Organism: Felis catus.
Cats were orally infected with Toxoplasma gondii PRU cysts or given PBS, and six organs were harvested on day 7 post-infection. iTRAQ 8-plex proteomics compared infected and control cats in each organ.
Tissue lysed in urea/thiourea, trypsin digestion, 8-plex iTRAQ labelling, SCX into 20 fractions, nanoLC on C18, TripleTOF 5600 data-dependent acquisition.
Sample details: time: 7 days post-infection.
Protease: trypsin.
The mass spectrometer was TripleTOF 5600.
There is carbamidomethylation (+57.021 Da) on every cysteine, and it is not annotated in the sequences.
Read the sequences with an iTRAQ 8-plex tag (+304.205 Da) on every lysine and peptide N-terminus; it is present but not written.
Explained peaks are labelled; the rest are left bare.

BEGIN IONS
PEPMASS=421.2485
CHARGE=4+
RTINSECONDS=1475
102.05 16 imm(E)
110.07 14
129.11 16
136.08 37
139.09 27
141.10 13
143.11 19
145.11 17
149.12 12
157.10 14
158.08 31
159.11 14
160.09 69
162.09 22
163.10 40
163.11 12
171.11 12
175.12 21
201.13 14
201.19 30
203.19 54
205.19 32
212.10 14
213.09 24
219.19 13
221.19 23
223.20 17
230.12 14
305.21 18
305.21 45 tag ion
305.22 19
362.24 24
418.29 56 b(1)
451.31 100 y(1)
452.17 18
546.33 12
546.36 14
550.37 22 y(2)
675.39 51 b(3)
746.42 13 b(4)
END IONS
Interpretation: IQEAGTEVVK
Match probability: 90%
PTMs: only the fixed ones; Chemical formula: C60[13C]14H128N18[15N]2O23; Monoisotopic mass: 1680.9872 Da; Error: -13.2 ppm; Intensity explained: 29%; Backbone bonds with an ion: 5 of 9; Protein match: Malate dehydrogenase, mitochondrial (MDH2, K0J107); Location: 230-239; Species: Felis catus; Precursor neutral mass: 1680.965 Da; Order not shown by the fragments: Q2-E3, G5-V8